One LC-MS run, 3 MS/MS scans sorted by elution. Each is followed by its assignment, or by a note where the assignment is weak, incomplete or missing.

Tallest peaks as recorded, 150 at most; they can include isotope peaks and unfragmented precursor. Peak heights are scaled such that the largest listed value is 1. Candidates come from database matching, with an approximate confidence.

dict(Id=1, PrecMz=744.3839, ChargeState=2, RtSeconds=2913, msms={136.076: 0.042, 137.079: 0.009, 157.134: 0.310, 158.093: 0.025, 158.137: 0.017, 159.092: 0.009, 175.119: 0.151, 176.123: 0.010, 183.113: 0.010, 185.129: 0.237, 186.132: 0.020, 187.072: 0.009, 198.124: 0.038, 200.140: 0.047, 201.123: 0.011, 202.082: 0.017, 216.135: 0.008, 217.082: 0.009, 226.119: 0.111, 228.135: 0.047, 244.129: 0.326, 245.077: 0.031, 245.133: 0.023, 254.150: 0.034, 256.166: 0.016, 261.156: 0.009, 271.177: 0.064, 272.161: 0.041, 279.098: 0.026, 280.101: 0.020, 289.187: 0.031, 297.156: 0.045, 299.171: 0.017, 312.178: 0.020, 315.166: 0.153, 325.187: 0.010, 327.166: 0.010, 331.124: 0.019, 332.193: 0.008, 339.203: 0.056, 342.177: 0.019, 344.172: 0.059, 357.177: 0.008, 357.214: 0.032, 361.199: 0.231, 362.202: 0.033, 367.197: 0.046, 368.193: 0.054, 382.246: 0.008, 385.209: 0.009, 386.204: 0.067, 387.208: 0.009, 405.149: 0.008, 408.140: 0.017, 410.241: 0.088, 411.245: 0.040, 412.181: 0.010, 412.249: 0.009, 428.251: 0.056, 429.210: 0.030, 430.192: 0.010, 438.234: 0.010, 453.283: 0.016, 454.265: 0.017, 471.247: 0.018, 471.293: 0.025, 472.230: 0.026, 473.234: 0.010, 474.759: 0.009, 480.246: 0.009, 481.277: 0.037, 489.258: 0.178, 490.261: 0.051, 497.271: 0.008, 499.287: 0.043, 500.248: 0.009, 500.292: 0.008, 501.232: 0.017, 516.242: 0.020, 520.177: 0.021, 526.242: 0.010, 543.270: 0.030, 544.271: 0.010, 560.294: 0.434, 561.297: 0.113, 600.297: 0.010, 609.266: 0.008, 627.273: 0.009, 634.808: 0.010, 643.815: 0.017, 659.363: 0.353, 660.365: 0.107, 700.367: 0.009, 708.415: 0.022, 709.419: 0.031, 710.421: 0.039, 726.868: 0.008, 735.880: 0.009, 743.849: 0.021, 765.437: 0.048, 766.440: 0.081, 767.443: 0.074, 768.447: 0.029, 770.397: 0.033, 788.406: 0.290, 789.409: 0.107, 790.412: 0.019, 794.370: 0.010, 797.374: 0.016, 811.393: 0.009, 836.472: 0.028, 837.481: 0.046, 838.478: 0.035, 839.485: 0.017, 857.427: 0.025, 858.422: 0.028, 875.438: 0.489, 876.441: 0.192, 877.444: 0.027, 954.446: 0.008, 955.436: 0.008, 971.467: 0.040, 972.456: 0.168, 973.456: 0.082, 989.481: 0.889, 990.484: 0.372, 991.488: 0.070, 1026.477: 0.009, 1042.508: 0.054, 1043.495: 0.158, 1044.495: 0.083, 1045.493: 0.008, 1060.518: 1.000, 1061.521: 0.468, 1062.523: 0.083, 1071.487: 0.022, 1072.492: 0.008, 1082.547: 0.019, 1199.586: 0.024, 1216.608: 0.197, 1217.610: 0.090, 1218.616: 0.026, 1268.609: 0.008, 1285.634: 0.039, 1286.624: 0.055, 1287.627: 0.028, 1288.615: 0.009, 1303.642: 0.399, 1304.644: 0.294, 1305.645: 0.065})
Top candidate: ALSK[Formyl]ANSEVAQWR - 0.90
PTMs: formylation on K4; Formula: C64H102N20O21; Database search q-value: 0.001; Measured neutral mass: 1486.753 Da; Order taken from the database: A1-L2
Ions assigned: 157.13 (a2), 158.09 (y1-NH3), 158.14 (a2 isotope), 159.09 (immonium W), 175.12 (y1), 176.12 (y1 isotope), 183.11 (internal LS-H2O), 185.13 (b2), 186.13 (b2 isotope), 200.14 (internal K[Formyl]A-CO), 201.12 (internal LS), 202.08 (internal NS), 216.14 (internal SK[Formyl]-CO), 217.08 (internal SE), 226.12 (internal SK[Formyl]-H2O), 228.14 (internal K[Formyl]A), 244.13 (internal SK[Formyl]), 245.13 (internal SK[Formyl] isotope), 254.15 (b3-H2O), 272.16 (b3), 297.16 (internal SK[Formyl]A-H2O), 299.17 (internal VAQ), 315.17 (internal SK[Formyl]A), 331.12 (internal NSE), 339.20 (internal LSK[Formyl]-H2O), 342.18 (internal K[Formyl]AN), 344.17 (y2-NH3), 357.21 (internal LSK[Formyl]), 361.20 (y2), 362.20 (y2 isotope), 410.24 (b4-H2O), 411.25 (b4-H2O isotope), 412.25 (b4-H2O 2nd isotope), 428.25 (b4), 429.21 (internal SK[Formyl]AN), 430.19 (internal NSEV), 471.25 (y3-H2O), 471.29 (a5), 472.23 (y3-NH3), 473.23 (y3-NH3 isotope), 481.28 (b5-H2O), 489.26 (y3), 490.26 (y3 isotope), 499.29 (b5), 500.29 (b5 isotope), 543.27 (y4-NH3), 544.27 (y4-NH3 isotope), 560.29 (y4), 561.30 (y4 isotope), 600.30 (y10-NH3 2+), 643.82 (y11-NH3 2+), 659.36 (y5), 660.37 (y5 isotope), 700.37 (b7), 770.40 (y6-H2O), 788.41 (y6), 789.41 (y6 isotope), 790.41 (y6 2nd isotope), 811.39 (b8-H2O), 857.43 (y7-H2O), 875.44 (y7), 876.44 (y7 isotope), 877.44 (y7 2nd isotope), 971.47 (y8-H2O), 972.46 (y8-NH3), 973.46 (y8-NH3 isotope), 989.48 (y8), 990.48 (y8 isotope), 991.49 (y8 2nd isotope), 1042.51 (y9-H2O), 1043.50 (y9-NH3), 1044.50 (y9-NH3 isotope), 1045.49 (y9-NH3 2nd isotope), 1060.52 (y9), 1061.52 (y9 isotope), 1062.52 (y9 2nd isotope), 1199.59 (y10-NH3), 1216.61 (y10), 1217.61 (y10 isotope), 1218.62 (y10 2nd isotope), 1285.63 (y11-H2O), 1286.62 (y11-NH3), 1287.63 (y11-NH3 isotope), 1303.64 (y11), 1304.64 (y11 isotope), 1305.65 (y11 2nd isotope)

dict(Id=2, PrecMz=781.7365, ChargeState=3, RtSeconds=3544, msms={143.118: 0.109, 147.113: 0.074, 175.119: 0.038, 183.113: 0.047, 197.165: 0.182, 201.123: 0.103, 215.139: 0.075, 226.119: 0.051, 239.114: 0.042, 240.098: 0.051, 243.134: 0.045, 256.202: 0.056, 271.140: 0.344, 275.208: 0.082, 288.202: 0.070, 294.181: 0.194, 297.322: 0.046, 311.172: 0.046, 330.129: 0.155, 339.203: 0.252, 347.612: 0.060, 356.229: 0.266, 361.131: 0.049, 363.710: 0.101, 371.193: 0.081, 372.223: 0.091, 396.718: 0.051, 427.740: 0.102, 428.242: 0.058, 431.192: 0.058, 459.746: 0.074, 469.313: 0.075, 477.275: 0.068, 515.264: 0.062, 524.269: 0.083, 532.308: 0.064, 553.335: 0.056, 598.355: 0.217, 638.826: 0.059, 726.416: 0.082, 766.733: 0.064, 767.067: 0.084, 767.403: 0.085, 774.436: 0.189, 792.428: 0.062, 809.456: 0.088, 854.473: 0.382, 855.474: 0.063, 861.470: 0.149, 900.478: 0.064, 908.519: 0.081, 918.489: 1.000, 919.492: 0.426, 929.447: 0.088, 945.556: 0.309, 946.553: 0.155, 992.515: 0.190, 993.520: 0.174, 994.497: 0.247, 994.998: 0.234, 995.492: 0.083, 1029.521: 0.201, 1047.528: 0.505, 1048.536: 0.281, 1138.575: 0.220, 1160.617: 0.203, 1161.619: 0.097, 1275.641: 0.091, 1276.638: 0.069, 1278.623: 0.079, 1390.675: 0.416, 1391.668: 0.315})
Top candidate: IK[Glutaryl]LEQQVDDLEGSLEQEKK - 0.85
PTMs: glutarylation on K2; Formula: C100H167N25O39; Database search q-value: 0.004; Measured neutral mass: 2342.188 Da; Order taken from the database: I1-K2, L3-E4, L14-E15, Q16-E17
Ions assigned: 147.11 (y1), 183.11 (internal SL-H2O), 201.12 (internal SL), 215.14 (internal LE-CO), 243.13 (internal LE), 275.21 (y2), 330.13 (internal VDD), 363.71 (b5 2+), 371.19 (internal LEQ), 427.74 (b6 2+), 428.24 (b6 2+ isotope), 459.75 (y8 2+), 477.28 (b7 2+), 515.26 (y9-H2O 2+), 524.27 (y9 2+), 532.31 (y4), 598.36 (b4), 726.42 (b5), 774.44 (y6), 854.47 (b6), 855.47 (b6 isotope), 861.47 (y7), 900.48 (y8-H2O), 918.49 (y8), 919.49 (y8 isotope), 929.45 (y16-NH3 2+), 994.50 (y17 2+), 995.00 (y17 2+ isotope), 995.49 (y17 2+ 2nd isotope), 1029.52 (y9-H2O), 1047.53 (y9), 1048.54 (y9 isotope), 1160.62 (y10), 1161.62 (y10 isotope), 1275.64 (y11), 1276.64 (y11 isotope), 1390.68 (y12), 1391.67 (y12 isotope)

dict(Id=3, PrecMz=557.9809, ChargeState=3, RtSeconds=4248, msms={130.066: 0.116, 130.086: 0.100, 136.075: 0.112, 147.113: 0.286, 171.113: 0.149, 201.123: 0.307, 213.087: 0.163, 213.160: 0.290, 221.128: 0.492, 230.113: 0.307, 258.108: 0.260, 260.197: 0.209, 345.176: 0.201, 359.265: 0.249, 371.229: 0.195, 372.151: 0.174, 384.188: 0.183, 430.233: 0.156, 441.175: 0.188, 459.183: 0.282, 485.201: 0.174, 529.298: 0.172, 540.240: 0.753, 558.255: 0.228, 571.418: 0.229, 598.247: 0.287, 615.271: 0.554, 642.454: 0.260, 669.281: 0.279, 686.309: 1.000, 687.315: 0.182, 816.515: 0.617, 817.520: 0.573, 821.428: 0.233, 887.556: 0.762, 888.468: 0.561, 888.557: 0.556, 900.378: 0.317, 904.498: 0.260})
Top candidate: [Carbamidomethyl]-AENSVGAVASSAVLVIK - 0.75
Measured neutral mass: 1670.921 Da
Ions assigned: 130.09 (y1-NH3), 147.11 (y1), 171.11 (internal AV), 213.16 (internal VL), 230.11 (a2), 258.11 (b2), 260.20 (y2), 345.18 (internal VASS), 359.27 (y3), 371.23 (internal SAVL), 372.15 (b3), 441.18 (b4-H2O), 459.18 (b4), 540.24 (b5-H2O), 571.42 (y5), 598.25 (b6-NH3), 615.27 (b6), 642.45 (y6), 669.28 (b7-NH3), 686.31 (b7), 687.32 (b7 isotope), 816.52 (y8), 817.52 (y8 isotope), 887.56 (y9), 888.56 (y9 isotope)

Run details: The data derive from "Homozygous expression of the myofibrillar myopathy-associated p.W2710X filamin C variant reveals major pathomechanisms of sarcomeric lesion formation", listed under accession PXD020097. The specimen is from Mus musculus. The study examines homozygous knock-in mice carrying the myofibrillar myopathy-associated filamin C p.W2711X truncation to uncover mechanisms of sarcomeric lesion formation. Type I and type II fibers were laser-microdissected from soleus muscle of homozygous and wild-type mice and compared by label-free spectral-counting proteomics. Laser microdissection of type I and II soleus fiber sarcoplasm; formic acid lysis, reduction/alkylation, tryptic digestion; ~200 ng peptides on UltiMate 3000 nano LC coupled to Q Exactive, label-free DDA; Mascot search, spectral counting. Experimental condition: material: soleus muscle fiber sarcoplasm, laser-microdissected; extract: tryptic digest. The digest was prepared with trypsin. Instrument for these spectra: Q Exactive.